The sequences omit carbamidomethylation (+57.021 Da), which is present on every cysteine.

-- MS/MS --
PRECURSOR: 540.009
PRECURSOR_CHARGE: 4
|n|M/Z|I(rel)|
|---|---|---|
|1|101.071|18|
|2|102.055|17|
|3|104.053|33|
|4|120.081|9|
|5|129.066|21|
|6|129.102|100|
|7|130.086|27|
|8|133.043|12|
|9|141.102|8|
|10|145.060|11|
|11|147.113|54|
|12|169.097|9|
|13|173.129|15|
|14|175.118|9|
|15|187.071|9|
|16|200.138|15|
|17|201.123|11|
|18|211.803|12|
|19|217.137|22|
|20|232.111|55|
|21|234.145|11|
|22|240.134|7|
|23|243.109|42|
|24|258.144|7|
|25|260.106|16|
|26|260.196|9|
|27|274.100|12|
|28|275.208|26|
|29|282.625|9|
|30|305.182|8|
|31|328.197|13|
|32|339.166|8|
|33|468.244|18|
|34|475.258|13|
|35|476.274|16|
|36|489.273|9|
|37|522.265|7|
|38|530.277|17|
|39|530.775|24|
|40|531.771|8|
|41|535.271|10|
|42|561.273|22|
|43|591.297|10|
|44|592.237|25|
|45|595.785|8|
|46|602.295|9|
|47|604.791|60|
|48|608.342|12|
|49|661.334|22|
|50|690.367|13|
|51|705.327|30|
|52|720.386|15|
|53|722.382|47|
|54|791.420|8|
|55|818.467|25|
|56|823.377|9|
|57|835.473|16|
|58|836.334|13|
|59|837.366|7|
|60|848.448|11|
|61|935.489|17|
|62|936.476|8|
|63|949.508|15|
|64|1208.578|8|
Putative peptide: SKDTCIMISGESGAGKTEASK
Confidence in the match: almost certain
Alternatives: none
Modified residues: only the fixed ones
Elemental formula: C86H149N25O35S2
Monoisotopic mass: 2156.0089 Da
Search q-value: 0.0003
Observed mass: 2156.007 Da
Matched peaks: 129.102 y(1)-H2O; 604.791 y(13)^2; 147.113 y(1); 104.053 imm M; 705.327 b(6); 130.086 y(1)-NH3; 592.237 b(5); 661.334 y(14)^2; 561.273 y(12)^2; 468.244 y(10)^2; 935.489 y(10); 102.055 imm E; 720.386 y(7); 133.043 imm C(cam); 234.145 y(2); 848.448 y(9); 535.271 y(5); 595.785 y(13)-H2O^2; 1208.578 y(13); 305.182 y(3); 791.420 y(8); 258.144 internal-ISG; 240.134 internal-ISG-H2O

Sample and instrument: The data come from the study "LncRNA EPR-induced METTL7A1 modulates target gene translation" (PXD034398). The sample analysed here came from Mus musculus. Anti-FLAG immunoaffinity purification from lysates of NMuMG cells stably expressing FLAG-METTL7A1 or empty vector; proteins analysed by LC-MS/MS on a Q Exactive. Cleaved with trypsin. Data were collected on Q Exactive.